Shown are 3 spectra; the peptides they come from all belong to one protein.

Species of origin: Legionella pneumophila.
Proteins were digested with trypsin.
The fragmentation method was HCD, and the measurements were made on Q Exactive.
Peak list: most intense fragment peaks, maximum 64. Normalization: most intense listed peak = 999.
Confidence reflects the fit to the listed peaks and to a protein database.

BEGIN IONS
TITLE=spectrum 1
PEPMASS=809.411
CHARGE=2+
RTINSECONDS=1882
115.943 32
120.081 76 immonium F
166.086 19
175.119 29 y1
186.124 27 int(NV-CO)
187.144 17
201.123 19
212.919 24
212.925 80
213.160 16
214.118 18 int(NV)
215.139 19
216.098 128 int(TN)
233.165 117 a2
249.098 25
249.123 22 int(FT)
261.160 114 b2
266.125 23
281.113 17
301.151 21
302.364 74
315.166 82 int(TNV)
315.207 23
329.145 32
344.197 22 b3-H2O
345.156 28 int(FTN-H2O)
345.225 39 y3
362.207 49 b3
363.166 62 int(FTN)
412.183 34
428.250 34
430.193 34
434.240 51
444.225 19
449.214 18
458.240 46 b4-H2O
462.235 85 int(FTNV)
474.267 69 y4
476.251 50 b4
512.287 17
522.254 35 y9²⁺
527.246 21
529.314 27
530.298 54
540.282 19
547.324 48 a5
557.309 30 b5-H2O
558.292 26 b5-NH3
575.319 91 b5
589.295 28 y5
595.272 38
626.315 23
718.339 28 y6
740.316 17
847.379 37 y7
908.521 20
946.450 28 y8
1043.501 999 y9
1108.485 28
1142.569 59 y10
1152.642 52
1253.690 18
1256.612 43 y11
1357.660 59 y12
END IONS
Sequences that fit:
  IFTNVPVEEDEGLR [99%]

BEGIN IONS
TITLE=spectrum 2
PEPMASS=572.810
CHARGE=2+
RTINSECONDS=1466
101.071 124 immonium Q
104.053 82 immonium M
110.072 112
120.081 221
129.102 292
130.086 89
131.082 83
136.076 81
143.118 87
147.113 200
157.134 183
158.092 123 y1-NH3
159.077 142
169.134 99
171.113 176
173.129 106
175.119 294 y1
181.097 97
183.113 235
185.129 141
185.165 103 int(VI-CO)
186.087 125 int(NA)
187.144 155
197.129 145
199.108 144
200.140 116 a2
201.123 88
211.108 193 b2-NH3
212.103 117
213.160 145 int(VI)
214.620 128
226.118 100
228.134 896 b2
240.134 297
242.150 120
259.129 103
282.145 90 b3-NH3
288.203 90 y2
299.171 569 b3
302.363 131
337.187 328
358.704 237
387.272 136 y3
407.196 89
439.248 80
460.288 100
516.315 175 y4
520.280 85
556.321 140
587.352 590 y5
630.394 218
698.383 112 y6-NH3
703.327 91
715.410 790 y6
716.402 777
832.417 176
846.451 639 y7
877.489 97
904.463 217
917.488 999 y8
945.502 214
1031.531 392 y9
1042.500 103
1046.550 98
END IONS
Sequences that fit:
  INAMQAEVIR [99%]

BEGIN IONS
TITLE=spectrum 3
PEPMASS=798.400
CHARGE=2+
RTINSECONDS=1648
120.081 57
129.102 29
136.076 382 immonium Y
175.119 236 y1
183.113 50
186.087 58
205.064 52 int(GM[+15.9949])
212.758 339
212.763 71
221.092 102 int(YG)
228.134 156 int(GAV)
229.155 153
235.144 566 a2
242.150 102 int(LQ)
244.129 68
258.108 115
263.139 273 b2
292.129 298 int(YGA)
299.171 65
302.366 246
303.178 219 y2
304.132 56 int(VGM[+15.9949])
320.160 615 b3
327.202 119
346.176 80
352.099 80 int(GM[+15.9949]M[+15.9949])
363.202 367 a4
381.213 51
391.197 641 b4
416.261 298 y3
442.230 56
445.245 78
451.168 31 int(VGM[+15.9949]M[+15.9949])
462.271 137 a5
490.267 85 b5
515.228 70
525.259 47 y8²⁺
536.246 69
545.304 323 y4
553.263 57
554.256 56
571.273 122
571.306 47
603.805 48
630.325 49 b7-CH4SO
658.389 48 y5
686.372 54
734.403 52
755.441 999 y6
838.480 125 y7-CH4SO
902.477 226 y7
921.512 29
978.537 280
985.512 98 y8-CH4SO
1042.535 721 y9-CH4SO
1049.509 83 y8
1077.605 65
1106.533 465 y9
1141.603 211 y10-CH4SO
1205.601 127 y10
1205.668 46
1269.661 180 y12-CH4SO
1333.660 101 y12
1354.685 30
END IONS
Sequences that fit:
  VYGAVGM[+15.9949]M[+15.9949]PIELQR [99%]

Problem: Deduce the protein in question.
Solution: Probable sphingosine-1-phosphate lyase (lpg2176, Q5ZTI6).

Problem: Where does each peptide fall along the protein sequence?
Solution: INAMQAEVIR (191-200), VYGAVGMMPIELQR (543-556), IFTNVPVEEDEGLR (579-592).

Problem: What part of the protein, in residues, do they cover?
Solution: Of 601 residues, they cover 38 (6%).